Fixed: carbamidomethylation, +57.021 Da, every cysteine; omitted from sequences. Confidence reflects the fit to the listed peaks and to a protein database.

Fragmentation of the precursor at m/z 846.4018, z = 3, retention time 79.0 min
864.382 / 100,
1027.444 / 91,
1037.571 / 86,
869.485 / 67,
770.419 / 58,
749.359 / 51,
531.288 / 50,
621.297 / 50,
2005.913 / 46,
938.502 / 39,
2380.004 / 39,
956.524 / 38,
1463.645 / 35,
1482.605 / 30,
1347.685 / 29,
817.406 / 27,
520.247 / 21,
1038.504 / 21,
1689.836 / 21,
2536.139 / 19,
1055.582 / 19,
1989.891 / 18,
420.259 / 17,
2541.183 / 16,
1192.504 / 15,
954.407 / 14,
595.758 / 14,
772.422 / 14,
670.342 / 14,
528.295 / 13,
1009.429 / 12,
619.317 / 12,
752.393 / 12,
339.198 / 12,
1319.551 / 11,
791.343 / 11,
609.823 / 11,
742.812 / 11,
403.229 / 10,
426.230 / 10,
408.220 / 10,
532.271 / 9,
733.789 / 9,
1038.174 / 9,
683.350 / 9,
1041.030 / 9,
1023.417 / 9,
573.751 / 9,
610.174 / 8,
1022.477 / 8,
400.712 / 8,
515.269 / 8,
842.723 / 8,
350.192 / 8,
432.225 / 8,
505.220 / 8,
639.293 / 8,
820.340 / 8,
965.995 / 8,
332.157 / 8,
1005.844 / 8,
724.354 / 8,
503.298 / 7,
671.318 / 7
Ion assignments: 520.25: y4; 621.30: y5 +T; 749.36: y6 +Q; 864.38: y7 +D; 1027.44: y8 +Y; 595.76: y9++ +Y; 1319.55: y10 +E; 1482.61: y11 +Y; 791.34: y12++ +V; 403.23: b4; 531.29: b5 +Q; 770.42: b8 +PAA; 869.49: b9 +V; 956.52: b10 +S; 1055.58: b11 +V; 1347.69: b13 +YE; 1009.43: y8-H2O; 505.22: y8-H2O++; 1989.89: y17-NH3; 752.39: b8-H2O; 938.50: b10-H2O; 1037.57: b11-H2O; 503.30: a5; 339.20: PAAV internal; 426.23: PAAVS internal
Peptide call: VGVFQPAAVSVYEYYDQTNCVK
ID confidence: 99%
Also possible: nothing close
Modifications: only the fixed ones; Elemental formula: C115H169N27O36S; Theoretical neutral mass: 2536.1944 Da; Intensity explained: 62%; Backbone bonds with an ion: 13 of 21; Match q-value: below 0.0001; Source protein: Complement C3-like (LOC116042833, A0A8C9X1I5); Precursor neutral mass: 2536.184 Da; Order not shown by the fragments: V1-F4, P6-A8, N19-K22

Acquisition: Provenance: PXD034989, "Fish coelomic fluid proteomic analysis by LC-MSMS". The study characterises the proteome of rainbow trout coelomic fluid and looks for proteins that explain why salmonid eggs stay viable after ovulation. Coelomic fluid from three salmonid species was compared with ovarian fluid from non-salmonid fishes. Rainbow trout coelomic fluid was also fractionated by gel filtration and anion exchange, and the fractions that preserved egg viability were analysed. Proteins were subjected to digestion with trypsin. The instrument in this experiment was timsTOF Pro.